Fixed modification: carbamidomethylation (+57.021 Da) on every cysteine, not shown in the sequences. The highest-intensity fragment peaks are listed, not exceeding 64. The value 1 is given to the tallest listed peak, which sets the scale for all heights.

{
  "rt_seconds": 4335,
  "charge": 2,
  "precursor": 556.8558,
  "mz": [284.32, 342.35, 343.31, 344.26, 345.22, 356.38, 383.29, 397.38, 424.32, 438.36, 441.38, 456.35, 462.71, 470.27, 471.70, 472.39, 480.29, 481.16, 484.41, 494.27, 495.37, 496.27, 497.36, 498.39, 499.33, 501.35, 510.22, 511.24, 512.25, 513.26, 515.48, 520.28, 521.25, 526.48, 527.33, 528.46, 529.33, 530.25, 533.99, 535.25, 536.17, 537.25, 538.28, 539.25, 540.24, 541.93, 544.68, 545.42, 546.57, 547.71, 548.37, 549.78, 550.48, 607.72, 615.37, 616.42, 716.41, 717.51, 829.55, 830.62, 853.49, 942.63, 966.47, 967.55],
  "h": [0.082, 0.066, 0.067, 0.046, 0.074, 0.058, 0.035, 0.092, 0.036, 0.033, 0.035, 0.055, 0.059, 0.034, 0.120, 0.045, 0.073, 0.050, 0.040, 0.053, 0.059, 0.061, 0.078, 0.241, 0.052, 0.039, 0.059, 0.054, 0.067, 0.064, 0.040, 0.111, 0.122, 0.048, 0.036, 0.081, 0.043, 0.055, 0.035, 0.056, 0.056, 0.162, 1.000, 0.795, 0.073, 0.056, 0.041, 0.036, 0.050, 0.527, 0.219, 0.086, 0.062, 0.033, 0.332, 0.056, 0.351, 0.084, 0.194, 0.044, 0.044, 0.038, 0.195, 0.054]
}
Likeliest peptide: GIILTGGGALLK (99%)
Molecular formula: C51H93N13O14; Calculated mass: 1111.6965 Da; Bonds covered: 7 of 11; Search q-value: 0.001; Organism: Borreliella burgdorferi; Neutral mass: 1111.697 Da; Stretches of unproven order: G8-L10, L11-K12
Assignments:
ion	m/z
parent-H2O++	547.71
y8+	716.41
y7+	615.37
b5+	498.39
y9+	829.55
y10++	471.70
b4+	397.38
y8+ M+1	717.51
b3+	284.32
y11++	528.46
b5-H2O+	480.29
y3-NH3+	356.38
y7+ M+1	616.42
b5+ M+1	499.33
b10+	853.49
y9+ M+1	830.62
y5+	501.35
y10+	942.63
a5+	470.27

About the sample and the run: Taxon: Borreliella burgdorferi. Proteolysis: trypsin. The spectra come from LTQ Orbitrap Velos, and fragmentation was by CID. Fragments were measured at unit resolution, so match them within 0.5 m/z.